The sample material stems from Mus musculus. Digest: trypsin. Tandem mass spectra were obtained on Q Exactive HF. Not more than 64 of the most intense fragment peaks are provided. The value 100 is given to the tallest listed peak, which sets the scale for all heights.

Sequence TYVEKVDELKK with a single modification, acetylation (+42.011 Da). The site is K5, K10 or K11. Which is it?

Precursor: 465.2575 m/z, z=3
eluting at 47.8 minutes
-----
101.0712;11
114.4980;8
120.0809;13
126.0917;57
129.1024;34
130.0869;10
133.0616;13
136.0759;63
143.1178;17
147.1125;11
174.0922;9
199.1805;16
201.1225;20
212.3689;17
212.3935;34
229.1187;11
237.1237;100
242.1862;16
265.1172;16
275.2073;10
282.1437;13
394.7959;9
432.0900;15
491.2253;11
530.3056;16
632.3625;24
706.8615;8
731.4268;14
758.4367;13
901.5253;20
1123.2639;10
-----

The evidence from y2 at 275.2073, y5 at 632.3625 and y6 at 731.4268 fits K5 and not K10. With the modification on K5 there is a fit to y1 at 147.1125, y5 at 632.3625 and y6 at 731.4268; with it on K11 there is not. The answer is K5, corresponding to TYVEK[+42.0106]VDELKK.

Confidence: high
Fragment ions: K(ac)-NH3 immonium at 126.0917, y1-H2O at 129.1024, y1-NH3 at 130.0869, Y immonium at 136.0759, K(ac) immonium at 143.1178, y1 at 147.1125, internal VE-CO at 201.1225, internal VE at 229.1187, a2 at 237.1237, internal LK at 242.1862, b2 at 265.1172, y2 at 275.2073, y5 at 632.3625, y6 at 731.4268, y7 at 901.5253